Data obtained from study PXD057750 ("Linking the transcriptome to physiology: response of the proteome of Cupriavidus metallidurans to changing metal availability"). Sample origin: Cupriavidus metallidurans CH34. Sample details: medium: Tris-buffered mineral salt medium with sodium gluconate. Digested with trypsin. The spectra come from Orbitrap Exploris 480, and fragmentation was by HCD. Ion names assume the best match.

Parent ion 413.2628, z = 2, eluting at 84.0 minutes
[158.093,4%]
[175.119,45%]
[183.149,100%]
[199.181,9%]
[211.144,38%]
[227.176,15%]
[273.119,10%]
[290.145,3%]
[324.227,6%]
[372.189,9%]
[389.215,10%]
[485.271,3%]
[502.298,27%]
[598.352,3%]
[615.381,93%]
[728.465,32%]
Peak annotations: 175.119 (y1); 290.145 (y2); 389.215 (y3); 502.298 (y4); 615.381 (y5); 728.465 (y6); 211.144 (b2); 324.227 (b3); 158.093 (y1-NH3); 273.119 (y2-NH3); 372.189 (y3-NH3); 485.271 (y4-NH3); 598.352 (y5-NH3); 183.149 (a2); 199.181 (int IL-CO); 227.176 (int IL)
What it could be:
1. PILLVDR: 0.99
Mods: none
Formula: C38H68N10O10
Calculated mass: 824.5120 Da
Explained intensity: 100%
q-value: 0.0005
From protein: 3-hydroxyacyl-[acyl-carrier-protein] dehydratase FabZ (fabZ, Q1LNE7)
Protein's organism: Cupriavidus metallidurans
Neutral mass: 824.511 Da